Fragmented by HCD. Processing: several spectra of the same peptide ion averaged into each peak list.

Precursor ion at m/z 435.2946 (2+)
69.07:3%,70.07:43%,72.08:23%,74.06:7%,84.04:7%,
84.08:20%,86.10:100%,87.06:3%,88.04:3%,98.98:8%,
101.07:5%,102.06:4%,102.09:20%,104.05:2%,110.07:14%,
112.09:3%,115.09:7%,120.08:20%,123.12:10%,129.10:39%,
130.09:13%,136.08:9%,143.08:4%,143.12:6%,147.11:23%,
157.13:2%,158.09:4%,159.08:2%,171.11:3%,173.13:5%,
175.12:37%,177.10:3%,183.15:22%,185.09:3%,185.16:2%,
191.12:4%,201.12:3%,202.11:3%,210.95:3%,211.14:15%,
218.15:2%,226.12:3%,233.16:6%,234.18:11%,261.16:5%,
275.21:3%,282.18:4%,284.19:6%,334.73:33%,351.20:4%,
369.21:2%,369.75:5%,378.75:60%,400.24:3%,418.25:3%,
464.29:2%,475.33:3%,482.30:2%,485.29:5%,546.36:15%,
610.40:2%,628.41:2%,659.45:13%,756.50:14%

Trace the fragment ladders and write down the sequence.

At charge 2+, a precursor m/z of 435.2946 gives a neutral mass of 868.575 Da.

y ladder as read from the C-terminus, with water plus a proton (19.018) as the base:
y1 147.11: +128.09 = K
y2 275.21: +128.10 = K
y4 475.33: +200.12 = a gap, perhaps L/I + S, or T + V
y5 546.36: +71.03 = A
y6 659.45: +113.09 = L/I
y7 756.50: +97.05 = P
The gap from the last y ion to the whole peptide (MH+) is 113.08, which corresponds to L/I

b ladder as read from the N-terminus, with a proton (1.007) as the base:
b2 211.14: +210.13 = a gap, perhaps L/I + P
b? 482.30: +271.16 = a gap, not read here
Mass difference, last b ion to MH+ minus H2O: 369.27 = a gap, not read here

Given the precursor mass, the b ion at 482.30 and the y ion at 475.33 break bonds that are 87.04 apart: S
Given the precursor mass, the b ion at 482.30 and the y ion at 275.21 break bonds that are 113.08 apart: L/I

It matches IPLASLKK, which is 868.575 Da by calculation. Note that the steps do not separate L from I.

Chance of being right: 0.99
Peak assignments: [(70.07, "imm P"), (84.08, "imm K-NH3"), (86.10, "imm L/I"), (129.10, "y1-H2O"), (130.09, "y1-NH3"), (147.11, "y1"), (159.08, "int(AS)"), (173.13, "int(SL-CO)"), (183.15, "a2"), (201.12, "int(SL)"), (211.14, "b2"), (275.21, "y2"), (282.18, "int(PLA)"), (369.21, "int(PLAS)"), (369.75, "y7-H2O++"), (378.75, "y7++"), (464.29, "b5-H2O"), (475.33, "y4"), (482.30, "b5"), (546.36, "y5"), (610.40, "int(PLASLK)"), (659.45, "y6"), (756.50, "y7")]